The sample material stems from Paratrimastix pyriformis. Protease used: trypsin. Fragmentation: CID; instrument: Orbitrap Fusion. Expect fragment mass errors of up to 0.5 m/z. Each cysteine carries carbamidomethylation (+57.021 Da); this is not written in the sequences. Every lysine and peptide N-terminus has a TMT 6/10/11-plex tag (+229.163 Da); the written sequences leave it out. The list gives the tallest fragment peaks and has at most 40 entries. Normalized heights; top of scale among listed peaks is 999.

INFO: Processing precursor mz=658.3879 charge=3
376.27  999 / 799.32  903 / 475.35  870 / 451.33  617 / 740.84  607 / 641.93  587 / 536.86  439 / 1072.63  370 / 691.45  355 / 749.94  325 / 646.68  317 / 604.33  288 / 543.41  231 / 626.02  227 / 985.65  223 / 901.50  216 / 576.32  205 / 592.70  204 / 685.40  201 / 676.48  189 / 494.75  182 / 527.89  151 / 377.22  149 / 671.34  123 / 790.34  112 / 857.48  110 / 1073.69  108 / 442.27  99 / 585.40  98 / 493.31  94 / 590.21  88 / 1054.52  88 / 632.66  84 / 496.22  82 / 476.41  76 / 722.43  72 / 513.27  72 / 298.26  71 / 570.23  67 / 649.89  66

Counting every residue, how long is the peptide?
It has 14 residues.

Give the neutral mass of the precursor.
From (m/z − 1.00728) × 3 we get 1972.142 Da.

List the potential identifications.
{"IGLGTWQSPLSEVK": "99%"}

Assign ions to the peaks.
376.27 [y1], 475.35 [y2], 604.33 [y3], 691.45 [y4], 901.50 [y6], 451.33 [y6(2+)], 494.75 [y7(2+)], 513.27 [b3], 570.23 [b4], 671.34 [b5], 857.48 [b6], 985.65 [b7], 493.31 [b7(2+)], 1072.63 [b8], 536.86 [b8(2+)], 585.40 [b9(2+)], 641.93 [b10(2+)], 685.40 [b11(2+)], 749.94 [b12(2+)], 799.32 [b13(2+)], 527.89 [b8-18(2+)], 576.32 [b9-18(2+)], 676.48 [b11-18(2+)], 740.84 [b12-18(2+)], 790.34 [b13-18(2+)], 377.22 [y1 isotope], 476.41 [y2 isotope], 1073.69 [b8 isotope]